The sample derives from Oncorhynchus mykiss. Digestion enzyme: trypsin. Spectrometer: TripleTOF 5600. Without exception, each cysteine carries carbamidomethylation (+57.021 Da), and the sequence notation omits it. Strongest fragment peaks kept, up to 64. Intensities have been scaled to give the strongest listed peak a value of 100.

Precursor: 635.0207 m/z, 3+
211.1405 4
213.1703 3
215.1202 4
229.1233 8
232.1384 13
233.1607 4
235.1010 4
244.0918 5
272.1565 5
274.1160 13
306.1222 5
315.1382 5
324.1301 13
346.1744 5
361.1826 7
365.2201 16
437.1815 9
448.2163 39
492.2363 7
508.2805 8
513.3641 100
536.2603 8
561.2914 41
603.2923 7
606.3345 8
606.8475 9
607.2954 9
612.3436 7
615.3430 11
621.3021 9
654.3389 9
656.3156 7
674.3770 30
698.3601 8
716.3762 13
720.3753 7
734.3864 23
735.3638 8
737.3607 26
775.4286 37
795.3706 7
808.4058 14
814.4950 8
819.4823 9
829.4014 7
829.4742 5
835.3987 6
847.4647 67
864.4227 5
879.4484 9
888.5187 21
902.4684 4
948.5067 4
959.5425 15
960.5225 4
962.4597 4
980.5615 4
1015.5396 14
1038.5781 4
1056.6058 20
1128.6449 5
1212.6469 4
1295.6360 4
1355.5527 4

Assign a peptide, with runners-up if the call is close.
{"EGHPVTLLPAITLLSEGR": "highly likely"}

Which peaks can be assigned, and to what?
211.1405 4 n/a
213.1703 3 n/a
215.1202 4 n/a
229.1233 8 n/a
232.1384 13 y2
233.1607 4 n/a
235.1010 4 n/a
244.0918 5 n/a
272.1565 5 n/a
274.1160 13 n/a
306.1222 5 b3-H2O
315.1382 5 n/a
324.1301 13 b3
346.1744 5 n/a
361.1826 7 y3
365.2201 16 n/a
437.1815 9 n/a
448.2163 39 y4
492.2363 7 n/a
508.2805 8 b10++
513.3641 100 n/a
536.2603 8 n/a
561.2914 41 y5
603.2923 7 b6-H2O
606.3345 8 b12-H2O++
606.8475 9 n/a
607.2954 9 n/a
612.3436 7 n/a
615.3430 11 b12++
621.3021 9 b6
654.3389 9 n/a
656.3156 7 n/a
674.3770 30 y6
698.3601 8 n/a
716.3762 13 b7-H2O
720.3753 7 n/a
734.3864 23 b7
735.3638 8 n/a
737.3607 26 n/a
775.4286 37 y7
795.3706 7 n/a
808.4058 14 n/a
814.4950 8 n/a
819.4823 9 n/a
829.4014 7 n/a
829.4742 5 n/a
835.3987 6 n/a
847.4647 67 b8
864.4227 5 n/a
879.4484 9 n/a
888.5187 21 y8
902.4684 4 n/a
948.5067 4 n/a
959.5425 15 y9
960.5225 4 n/a
962.4597 4 n/a
980.5615 4 n/a
1015.5396 14 b10
1038.5781 4 y10-H2O
1056.6058 20 y10
1128.6449 5 b11
1212.6469 4 n/a
1295.6360 4 n/a
1355.5527 4 n/a

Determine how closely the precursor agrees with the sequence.
Compared with the calculated m/z (635.0264), the error amounts to -9.0 ppm.

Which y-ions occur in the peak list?
y2, y3, y4, y5, y6, y7, y8, y9 and y10.

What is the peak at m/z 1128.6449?
m/z 1128.6449 represents b11, namely the first 11 residues (EGHPVTLLPAI), charge 1+.

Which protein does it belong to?
Nuclear receptor coactivator 5 (ncoa5, A0A8C7RH43), residues 404 to 421; it is shared, with other genes numbering 1.